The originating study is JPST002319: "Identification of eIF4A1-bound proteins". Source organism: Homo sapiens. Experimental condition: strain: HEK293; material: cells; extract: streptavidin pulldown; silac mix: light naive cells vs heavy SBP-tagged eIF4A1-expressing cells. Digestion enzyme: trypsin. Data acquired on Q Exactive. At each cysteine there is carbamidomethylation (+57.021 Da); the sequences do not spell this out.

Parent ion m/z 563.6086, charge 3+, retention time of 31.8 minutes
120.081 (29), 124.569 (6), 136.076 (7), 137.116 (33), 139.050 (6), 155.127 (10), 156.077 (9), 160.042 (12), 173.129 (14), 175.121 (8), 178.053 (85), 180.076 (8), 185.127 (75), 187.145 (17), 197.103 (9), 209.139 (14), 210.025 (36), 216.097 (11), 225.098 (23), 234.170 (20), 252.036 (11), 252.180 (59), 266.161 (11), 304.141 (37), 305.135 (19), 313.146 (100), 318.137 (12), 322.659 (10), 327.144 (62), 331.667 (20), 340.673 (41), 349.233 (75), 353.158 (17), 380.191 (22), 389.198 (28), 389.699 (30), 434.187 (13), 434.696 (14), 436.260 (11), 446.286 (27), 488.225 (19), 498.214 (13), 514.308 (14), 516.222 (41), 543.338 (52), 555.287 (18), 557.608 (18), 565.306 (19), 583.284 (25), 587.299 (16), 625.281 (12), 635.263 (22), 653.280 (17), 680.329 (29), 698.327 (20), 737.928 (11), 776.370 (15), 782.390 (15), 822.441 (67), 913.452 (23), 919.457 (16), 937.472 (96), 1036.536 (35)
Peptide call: HSQYHVDGSLEK[Label:13C(6)15N(2)]DR[Label:13C(6)15N(4)]
Estimated confidence: firm
Precursor mass error: +0.4 ppm
Matched intensity: 38%
From protein: Serine/threonine-protein phosphatase PGAM5, mitochondrial (PGAM5, Q96HS1)
Position in protein: 105-118
Species: Homo sapiens
Stretches of unproven order: G8-L10, K12-D13
Peak identities:
937.472	y8
185.127	y1
822.441	y7
327.144	b5^2+
516.222	b4
1036.536	y9
225.098	b2
635.263	b5-H2O
488.225	a4
565.306	y4
557.608	precursor-H2O^3+
353.158	b3
653.280	b5
919.457	y8-H2O
587.299	y10^2+
776.370	y13^2+
498.214	b4-H2O
434.187	b7^2+
318.137	b5-H2O^2+
625.281	a5
436.260	y3
197.103	a2
136.076	imm Y